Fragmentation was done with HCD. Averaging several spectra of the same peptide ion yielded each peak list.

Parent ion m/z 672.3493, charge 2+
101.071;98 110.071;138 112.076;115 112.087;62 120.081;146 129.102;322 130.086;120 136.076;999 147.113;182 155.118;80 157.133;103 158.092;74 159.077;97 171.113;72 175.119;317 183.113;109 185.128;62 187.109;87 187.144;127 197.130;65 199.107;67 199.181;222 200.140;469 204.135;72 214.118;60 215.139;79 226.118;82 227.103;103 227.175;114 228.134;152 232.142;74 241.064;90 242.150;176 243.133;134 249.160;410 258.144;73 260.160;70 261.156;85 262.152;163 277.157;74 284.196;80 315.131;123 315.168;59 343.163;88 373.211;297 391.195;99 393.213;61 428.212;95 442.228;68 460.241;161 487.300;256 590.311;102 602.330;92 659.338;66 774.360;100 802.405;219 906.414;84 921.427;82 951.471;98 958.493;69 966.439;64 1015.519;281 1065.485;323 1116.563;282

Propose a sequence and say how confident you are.
NLTGK(+27.99)EADAALGR (prob. 99%)

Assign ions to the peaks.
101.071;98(?) 110.071;138(?) 112.076;115(?) 112.087;62(Imm-R-17) 120.081;146(?) 129.102;322(?) 130.086;120(?) 136.076;999(?) 147.113;182(?) 155.118;80(?) 157.133;103(?) 158.092;74(y1-17) 159.077;97(?) 171.113;72(?) 175.119;317(y1) 183.113;109(?) 185.128;62(?) 187.109;87(?) 187.144;127(?) 197.130;65(?) 199.107;67(?) 199.181;222(?) 200.140;469(a2) 204.135;72(?) 214.118;60(?) 215.139;79(?) 226.118;82(?) 227.103;103(?) 227.175;114(?) 228.134;152(b2) 232.142;74(y2) 241.064;90(?) 242.150;176(int(ALG)) 243.133;134(?) 249.160;410(?) 258.144;73(?) 260.160;70(?) 261.156;85(?) 262.152;163(?) 277.157;74(?) 284.196;80(?) 315.131;123(?) 315.168;59(int(TGK(+27.99))) 343.163;88(int(GK(+27.99)E)) 373.211;297(?) 391.195;99(?) 393.213;61(?) 428.212;95(?) 442.228;68(?) 460.241;161(?) 487.300;256(y5) 590.311;102(?) 602.330;92(y6) 659.338;66(?) 774.360;100(?) 802.405;219(y8) 906.414;84(?) 921.427;82(?) 951.471;98(?) 958.493;69(y9) 966.439;64(?) 1015.519;281(y10) 1065.485;323(?) 1116.563;282(y11)

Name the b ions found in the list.
b2.

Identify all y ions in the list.
y1, y2, y5, y6, y8, y9, y10 and y11.

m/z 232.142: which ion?
m/z 232.142: y2, the last 2 residues (GR), charge 1+.

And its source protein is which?
Serine hydroxymethyltransferase (glyA, P0A825), residues 327 to 339.